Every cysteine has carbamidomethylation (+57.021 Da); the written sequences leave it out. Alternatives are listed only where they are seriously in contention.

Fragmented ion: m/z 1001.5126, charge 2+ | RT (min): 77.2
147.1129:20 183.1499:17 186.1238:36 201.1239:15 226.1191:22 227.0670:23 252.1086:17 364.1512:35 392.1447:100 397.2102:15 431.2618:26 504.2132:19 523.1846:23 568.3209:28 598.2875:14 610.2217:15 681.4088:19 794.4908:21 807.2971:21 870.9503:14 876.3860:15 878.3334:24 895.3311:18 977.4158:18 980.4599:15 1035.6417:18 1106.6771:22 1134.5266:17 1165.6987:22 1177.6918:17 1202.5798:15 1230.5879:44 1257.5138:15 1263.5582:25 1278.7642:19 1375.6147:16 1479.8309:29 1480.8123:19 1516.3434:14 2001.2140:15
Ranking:
* [Acetyl]-SDFMSNTAALQLLHNAVK - near certain
Chemical formula: C87H140N24O28S
Calculated monoisotopic mass: 2000.9990 Da
Mass error: +5.8 ppm
Intensity explained: 55%
Cleavages seen: 12 of 17
Observed mass: 2001.011 Da
Order not shown by the fragments: S1-F3, L10-Q11, N15-V17
Labelled peaks: {"y_1+": 147.1129, "y_4+": 431.2618, "y_5+": 568.3209, "y_6+": 681.4088, "y_7+": 794.4908, "y_9+": 1035.6417, "y_10+": 1106.6771, "y_11+": 1177.6918, "y_12+": 1278.7642, "y_14+": 1479.8309, "b_3+": 392.1447, "b_4+": 523.1846, "b_5+": 610.2217, "y_16-NH3++": 870.9503, "b_2-H2O+": 227.0670, "b_7-H2O+": 807.2971, "b_8-H2O+": 878.3334, "a_3+": 364.1512, "int HN": 252.1086}

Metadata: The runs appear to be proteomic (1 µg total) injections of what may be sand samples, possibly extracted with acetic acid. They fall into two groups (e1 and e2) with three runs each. Digestion was done with trypsin. Dissociation method: HCD.